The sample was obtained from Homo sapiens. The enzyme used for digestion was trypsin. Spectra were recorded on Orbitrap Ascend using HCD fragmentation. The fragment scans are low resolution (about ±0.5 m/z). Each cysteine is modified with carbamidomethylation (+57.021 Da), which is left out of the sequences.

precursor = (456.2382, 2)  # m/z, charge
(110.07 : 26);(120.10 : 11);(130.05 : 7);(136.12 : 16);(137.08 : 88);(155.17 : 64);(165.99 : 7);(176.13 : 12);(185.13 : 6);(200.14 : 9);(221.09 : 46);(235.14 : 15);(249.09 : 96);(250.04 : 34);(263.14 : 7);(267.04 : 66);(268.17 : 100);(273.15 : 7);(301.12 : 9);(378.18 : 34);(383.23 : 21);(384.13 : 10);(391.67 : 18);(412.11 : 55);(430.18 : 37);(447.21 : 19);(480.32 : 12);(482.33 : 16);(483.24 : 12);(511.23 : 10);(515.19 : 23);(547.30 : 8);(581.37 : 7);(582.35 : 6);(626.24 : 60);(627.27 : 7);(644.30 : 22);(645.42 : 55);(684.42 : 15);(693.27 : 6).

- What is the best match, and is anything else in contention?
  EHYVDLK(+8.01)
Confidence in the match: 0.99

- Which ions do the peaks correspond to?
  y1 155.17
y2 268.17
y3 383.23
y4 482.33
y5 645.42
y6++ 391.67
b2 267.04
b3 430.18
b5 644.30
y1-H2O 137.08
b2-H2O 249.09
b3-H2O 412.11
b4-H2O 511.23
b5-H2O 626.24
p-H2O++ 447.21
imm. H 110.07
imm. Y 136.12
b5-H2O isotope 627.27

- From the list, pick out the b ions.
  b2, b3 and b5.